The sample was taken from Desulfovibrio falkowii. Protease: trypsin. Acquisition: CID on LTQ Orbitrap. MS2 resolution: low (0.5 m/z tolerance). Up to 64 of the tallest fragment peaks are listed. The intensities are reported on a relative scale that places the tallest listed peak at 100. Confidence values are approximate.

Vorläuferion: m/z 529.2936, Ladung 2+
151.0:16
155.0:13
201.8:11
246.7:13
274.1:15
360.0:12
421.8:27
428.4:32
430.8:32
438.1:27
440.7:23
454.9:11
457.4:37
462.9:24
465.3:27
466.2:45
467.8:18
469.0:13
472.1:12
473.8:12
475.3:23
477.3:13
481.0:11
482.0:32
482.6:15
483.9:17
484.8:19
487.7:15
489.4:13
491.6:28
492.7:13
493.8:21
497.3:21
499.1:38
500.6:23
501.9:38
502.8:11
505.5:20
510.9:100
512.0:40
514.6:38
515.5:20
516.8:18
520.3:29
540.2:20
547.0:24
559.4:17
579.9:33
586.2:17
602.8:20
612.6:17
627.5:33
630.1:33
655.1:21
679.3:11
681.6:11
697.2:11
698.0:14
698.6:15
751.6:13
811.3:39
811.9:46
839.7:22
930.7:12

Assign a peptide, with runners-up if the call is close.
VM[Oxidation]LAQAPGVR, 99%

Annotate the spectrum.
y(2): 274.1
b(3): 360.0
y(4): 428.4
y(5): 499.1
precursor-H2O(2+): 520.3
y(6): 627.5
b(6): 630.1
y(8): 811.3

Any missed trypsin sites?
No missed cleavages.